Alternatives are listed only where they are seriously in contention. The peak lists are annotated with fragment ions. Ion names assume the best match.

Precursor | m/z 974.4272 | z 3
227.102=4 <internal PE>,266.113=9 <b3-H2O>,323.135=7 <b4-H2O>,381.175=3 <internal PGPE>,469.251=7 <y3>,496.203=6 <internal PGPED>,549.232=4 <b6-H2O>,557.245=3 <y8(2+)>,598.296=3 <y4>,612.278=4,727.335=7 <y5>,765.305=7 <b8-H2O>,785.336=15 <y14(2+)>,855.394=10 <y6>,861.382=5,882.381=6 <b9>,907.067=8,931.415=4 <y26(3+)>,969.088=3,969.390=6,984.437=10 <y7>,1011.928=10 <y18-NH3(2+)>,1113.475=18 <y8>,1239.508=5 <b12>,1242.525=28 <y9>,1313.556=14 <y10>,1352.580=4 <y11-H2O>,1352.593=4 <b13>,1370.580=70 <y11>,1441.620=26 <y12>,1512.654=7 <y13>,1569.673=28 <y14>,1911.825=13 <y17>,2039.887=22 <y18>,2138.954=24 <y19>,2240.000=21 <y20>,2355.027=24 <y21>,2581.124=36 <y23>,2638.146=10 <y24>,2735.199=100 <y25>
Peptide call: EGPGPEDTVQDNLGAAGAEEEQEEH(+57.02)QK
Conf.: 70%
Neutral mass: 2920.260 Da

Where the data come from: Source species: Homo sapiens. Recorded for this sample: strain: Jurkat T cells with Raji B cells; material: cell lysate; extract: Strep-Tactin affinity purification of PD-1 complexes. The peptides come from proteins digested with trypsin. The instrument used was Orbitrap Fusion Lumos. Multiply charged fragments may be listed at their singly charged m/z, since the data were charge-deconvoluted.